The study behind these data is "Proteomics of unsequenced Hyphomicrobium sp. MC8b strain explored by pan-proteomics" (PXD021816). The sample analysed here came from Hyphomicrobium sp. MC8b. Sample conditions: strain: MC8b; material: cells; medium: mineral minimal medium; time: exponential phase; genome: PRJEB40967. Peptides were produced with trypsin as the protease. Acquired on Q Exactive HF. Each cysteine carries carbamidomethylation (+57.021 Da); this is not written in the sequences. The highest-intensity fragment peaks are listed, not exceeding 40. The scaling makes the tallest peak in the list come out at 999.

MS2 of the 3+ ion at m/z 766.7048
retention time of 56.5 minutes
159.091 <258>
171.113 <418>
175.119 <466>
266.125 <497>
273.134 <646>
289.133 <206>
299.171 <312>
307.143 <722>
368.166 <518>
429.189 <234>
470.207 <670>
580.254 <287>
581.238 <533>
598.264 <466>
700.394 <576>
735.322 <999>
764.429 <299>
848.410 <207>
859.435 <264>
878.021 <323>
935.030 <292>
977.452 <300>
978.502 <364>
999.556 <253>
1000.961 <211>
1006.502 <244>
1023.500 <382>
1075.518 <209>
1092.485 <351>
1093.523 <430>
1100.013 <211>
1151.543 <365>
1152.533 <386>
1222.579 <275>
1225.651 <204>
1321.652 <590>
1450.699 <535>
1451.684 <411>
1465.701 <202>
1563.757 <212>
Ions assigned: 307.143 y2 | 470.207 y3 | 598.264 y4 | 735.322 y5 | 368.166 y5^2+ | 848.410 y6 | 977.452 y7 | 1092.485 y8 | 1100.013 y18^2+ | 171.113 b2 | 299.171 b3 | 859.435 b8 | 1006.502 b9 | 1093.523 b10 | 1321.652 b12 | 1450.699 b13 | 1563.757 b14 | 289.133 y2-H2O | 580.254 y4-H2O | 581.238 y4-NH3 | 1075.518 b10-H2O | 266.125 HQ internal | 429.189 HQY internal
Ranked matches:
  VAQAFREGFSLDEIHQYCK [0.99]
PTMs: only the fixed ones; Calculated monoisotopic mass: 2297.0899 Da; Precursor mass error: +1.2 ppm; Matched intensity: 61%; Backbone bonds with an ion: 13 of 18; Protein match: Carbamoyl phosphate synthase large chain (carB, A0A1I7NWK3); Protein positions: 441-459; Stretches of unproven order: A4-G8, C18-K19